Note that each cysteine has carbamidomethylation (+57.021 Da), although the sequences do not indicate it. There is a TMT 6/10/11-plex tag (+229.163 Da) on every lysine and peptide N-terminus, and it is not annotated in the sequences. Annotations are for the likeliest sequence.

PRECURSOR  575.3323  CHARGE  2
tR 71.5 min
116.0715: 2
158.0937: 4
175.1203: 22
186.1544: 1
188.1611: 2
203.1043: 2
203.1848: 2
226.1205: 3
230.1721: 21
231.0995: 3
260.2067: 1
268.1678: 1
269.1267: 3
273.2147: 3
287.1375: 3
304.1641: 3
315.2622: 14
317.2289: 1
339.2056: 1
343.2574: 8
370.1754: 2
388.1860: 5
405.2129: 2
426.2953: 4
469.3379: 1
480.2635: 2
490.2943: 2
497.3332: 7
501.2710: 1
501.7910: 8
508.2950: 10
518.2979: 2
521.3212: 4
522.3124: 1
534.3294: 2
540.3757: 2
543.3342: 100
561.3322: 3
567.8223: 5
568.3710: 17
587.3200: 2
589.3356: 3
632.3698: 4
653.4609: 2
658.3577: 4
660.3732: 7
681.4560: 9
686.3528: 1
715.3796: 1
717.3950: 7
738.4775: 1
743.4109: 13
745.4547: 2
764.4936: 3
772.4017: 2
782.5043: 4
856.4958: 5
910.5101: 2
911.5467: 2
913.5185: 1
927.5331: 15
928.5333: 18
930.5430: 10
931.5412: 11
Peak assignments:
m/z 175.12: y1 +R
m/z 304.16: y2 +E
m/z 405.21: y3 +T
m/z 518.30: y4 +L
m/z 589.34: y5 +A
m/z 660.37: y6 +A
m/z 343.26: b1 +L
m/z 490.29: b2 +M[+15.9949]
m/z 561.33: b3 +A
m/z 632.37: b4 +A
m/z 745.45: b5 +L
m/z 158.09: y1-NH3
m/z 287.14: y2-NH3
m/z 388.19: y3-NH3
m/z 501.27: y4-NH3
m/z 743.41: y7-CH4SO
m/z 426.30: b2-CH4SO
m/z 497.33: b3-CH4SO
m/z 568.37: b4-CH4SO
m/z 681.46: b5-CH4SO
m/z 782.50: b6-CH4SO
m/z 911.55: b7-CH4SO
m/z 315.26: a1
m/z 543.33: prec-CH4SO++
m/z 230.17: whole tag
Likeliest peptide: LM[+15.9949]AALTER - 0.99
Elemental formula: C46[13C]4H89N12[15N]O15S
Monoisotopic mass: 1148.6426 Da
Bond coverage: 7 of 7
Protein: Glutamine--scyllo-inositol transaminase (Dhaf_4493, B8FWJ6)
Position in protein: 299-306
Protein's organism: Desulfitobacterium hafniense
Order taken from the database: none

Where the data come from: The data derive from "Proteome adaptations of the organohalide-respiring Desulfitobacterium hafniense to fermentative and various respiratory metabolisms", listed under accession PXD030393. Taxon: Desulfitobacterium hafniense DCB-2. Conditions of this sample: strain: DCB-2; material: cells; extract: OFF-Gel peptide fraction; fraction: 07. The proteins underwent trypsin digestion. Spectra were acquired by HCD fragmentation; the instrument was Orbitrap Fusion Lumos.